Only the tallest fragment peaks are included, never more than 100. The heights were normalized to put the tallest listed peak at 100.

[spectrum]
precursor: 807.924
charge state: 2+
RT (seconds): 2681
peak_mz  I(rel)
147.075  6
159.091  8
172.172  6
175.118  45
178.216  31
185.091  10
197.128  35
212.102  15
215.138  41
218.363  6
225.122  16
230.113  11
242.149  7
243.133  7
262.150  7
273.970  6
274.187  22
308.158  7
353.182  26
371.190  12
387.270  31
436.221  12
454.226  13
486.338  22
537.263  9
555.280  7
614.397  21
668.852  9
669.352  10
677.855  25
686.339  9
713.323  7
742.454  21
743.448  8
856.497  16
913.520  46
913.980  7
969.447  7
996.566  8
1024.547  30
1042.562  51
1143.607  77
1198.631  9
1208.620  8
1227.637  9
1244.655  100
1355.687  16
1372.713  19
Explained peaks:
  175.118 y1
  212.102 internal QT-H2O
  215.138 a2
  225.122 b2-H2O
  230.113 internal QT
  242.149 internal IQ
  243.133 b2
  274.187 y2
  353.182 b3-H2O
  371.190 b3
  387.270 y3
  454.226 b4-H2O
  486.338 y4
  555.280 b5-H2O
  614.397 y5
  677.855 y12-H2O++
  742.454 y6
  856.497 y7
  913.520 y8
  1024.547 y9-H2O
  1042.562 y9
  1143.607 y10
  1227.637 y11-NH3
  1244.655 y11
  1355.687 y12-NH3
  1372.713 y12
Leading candidate: EIQTTT[Formyl]GNQQVLVR, good
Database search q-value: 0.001 | Precursor neutral mass: 1613.833 Da

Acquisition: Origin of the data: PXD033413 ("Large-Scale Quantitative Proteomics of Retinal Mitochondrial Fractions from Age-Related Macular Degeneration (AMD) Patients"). Material from Homo sapiens was analysed. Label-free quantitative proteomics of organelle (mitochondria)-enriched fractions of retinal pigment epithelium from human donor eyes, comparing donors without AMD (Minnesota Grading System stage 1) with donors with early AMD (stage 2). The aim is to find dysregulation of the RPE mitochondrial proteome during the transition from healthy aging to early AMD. Experimental condition: material: retinal pigment epithelium, organelle-enriched fraction; clinical group: no AMD (Minnesota Grading System stage 1). The protease used was trypsin. The mass spectrometer used for acquisition was Orbitrap Fusion Lumos.